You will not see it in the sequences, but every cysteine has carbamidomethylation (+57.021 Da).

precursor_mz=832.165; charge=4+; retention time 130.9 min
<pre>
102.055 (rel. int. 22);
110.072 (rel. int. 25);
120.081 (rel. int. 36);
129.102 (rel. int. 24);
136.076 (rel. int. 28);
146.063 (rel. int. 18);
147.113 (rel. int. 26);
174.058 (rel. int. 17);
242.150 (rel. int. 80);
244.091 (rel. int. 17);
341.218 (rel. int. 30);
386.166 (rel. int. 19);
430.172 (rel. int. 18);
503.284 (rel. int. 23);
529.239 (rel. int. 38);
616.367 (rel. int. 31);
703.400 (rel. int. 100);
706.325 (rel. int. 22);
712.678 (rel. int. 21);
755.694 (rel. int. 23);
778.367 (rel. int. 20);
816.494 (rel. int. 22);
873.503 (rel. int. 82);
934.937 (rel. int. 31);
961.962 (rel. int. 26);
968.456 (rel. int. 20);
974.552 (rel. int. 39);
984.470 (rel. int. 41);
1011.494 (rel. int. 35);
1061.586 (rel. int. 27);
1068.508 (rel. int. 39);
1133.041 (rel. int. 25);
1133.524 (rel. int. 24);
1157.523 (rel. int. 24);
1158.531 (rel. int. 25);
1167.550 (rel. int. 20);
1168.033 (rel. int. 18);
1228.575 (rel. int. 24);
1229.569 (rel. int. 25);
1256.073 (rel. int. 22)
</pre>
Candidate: [Acetyl]-MENAHTKTVEEVLGHFGVNESTGLSLEQVK (prob. 90%)
Modifications: acetylation on the N-terminus
Formula: C143H229N39O50S
Share of listed intensity explained: 58%
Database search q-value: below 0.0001
Protein: Sarcoplasmic/endoplasmic reticulum calcium ATPase 2 (Atp2a2, O55143)
Taxon: Mus musculus
Residues the ladder does not order: E2-V12, L13-G17, G23-L24, E27-V29
Peak labels: [(102.055, "imm E"), (110.072, "imm H"), (120.081, "imm F"), (129.102, "y1-H2O"), (146.063, "a1"), (147.113, "y1"), (174.058, "b1"), (503.284, "y4"), (616.367, "y5"), (703.400, "y6"), (706.325, "b12++"), (712.678, "b19+++"), (755.694, "b20+++"), (873.503, "y8"), (961.962, "b17++"), (974.552, "y9"), (1011.494, "b18++"), (1061.586, "y10"), (1068.508, "b19++"), (1133.041, "b20++"), (1167.550, "b21-H2O++"), (1168.033, "b21-NH3++")]

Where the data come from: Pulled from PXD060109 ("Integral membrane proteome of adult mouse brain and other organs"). Sample: Mus musculus. The sample: genotype: wild type; material: heart; extract: integral membrane fraction (carbonate-extracted); time: adult. Proteins were proteolysed with trypsin.